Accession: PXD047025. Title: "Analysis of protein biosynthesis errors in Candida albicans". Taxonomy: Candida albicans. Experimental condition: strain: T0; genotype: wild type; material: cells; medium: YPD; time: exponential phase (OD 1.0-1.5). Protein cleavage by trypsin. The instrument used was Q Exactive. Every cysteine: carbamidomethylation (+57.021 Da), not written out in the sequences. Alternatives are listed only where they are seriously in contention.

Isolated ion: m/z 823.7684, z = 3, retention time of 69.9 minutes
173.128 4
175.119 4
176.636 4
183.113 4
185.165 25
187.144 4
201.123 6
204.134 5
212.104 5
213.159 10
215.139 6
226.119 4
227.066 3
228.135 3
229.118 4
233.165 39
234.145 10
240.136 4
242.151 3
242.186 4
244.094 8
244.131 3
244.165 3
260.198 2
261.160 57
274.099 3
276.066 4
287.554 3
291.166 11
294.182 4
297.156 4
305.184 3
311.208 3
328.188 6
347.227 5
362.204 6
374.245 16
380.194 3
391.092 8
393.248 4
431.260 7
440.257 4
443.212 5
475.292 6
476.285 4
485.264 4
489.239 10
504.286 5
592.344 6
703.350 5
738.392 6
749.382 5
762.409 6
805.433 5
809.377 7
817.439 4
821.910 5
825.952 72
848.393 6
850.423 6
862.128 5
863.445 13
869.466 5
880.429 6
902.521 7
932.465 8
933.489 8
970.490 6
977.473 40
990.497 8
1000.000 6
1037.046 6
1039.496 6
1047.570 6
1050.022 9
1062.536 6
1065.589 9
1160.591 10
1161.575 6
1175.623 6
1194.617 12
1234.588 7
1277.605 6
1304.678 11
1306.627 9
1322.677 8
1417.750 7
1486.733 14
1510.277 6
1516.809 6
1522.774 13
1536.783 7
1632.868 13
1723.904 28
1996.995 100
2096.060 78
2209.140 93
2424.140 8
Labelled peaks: none made
Best candidate: no confident match